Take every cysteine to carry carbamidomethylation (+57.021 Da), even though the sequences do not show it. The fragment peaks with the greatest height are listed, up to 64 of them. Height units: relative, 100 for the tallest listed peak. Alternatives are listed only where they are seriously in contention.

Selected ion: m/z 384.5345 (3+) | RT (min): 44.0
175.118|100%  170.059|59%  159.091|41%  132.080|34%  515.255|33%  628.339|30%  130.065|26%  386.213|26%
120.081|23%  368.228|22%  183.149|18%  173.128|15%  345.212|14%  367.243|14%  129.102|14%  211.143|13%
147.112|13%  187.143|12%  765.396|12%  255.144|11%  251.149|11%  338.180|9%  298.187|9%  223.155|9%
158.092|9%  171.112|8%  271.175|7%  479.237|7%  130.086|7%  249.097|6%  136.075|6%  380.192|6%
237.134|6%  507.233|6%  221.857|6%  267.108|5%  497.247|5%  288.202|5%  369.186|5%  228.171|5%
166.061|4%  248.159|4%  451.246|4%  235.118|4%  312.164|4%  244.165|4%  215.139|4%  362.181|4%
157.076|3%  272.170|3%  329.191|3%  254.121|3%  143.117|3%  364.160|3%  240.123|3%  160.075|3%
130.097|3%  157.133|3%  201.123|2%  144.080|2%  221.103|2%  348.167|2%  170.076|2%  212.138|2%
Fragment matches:
y1 +R	175.118
y2 +P	272.170
y3 +G	329.191
y4 +G	386.213
y5 +E	515.255
y6 +L	628.339
y7 +H	765.396
y1-17	158.092
y2-17	255.144
y3-17	312.164
y5-18	497.247
TVH internal	338.180
HLE-18 internal	362.181
HLE internal	380.192
imm(W)	159.091
Peptide matches:
* WTVHLEGGPR (almost certain)
Modifications: none
Theoretical neutral mass: 1150.5883 Da
Error: -5.8 ppm
Explained intensity: 40%
Bond coverage: 7 of 9
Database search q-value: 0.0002
Source protein: Kelch domain-containing protein 3 (Klhdc3, Q8VEM9)
Protein positions: 4-13
Precursor neutral mass: 1150.582 Da

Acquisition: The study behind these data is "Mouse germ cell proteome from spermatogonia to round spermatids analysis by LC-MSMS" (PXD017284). In terms of species, the sample is from Mus musculus. Sample conditions: material: male germ cells; fraction: fraction 3. Digestion: trypsin. Recorded with HCD fragmentation (instrument: Q Exactive HF).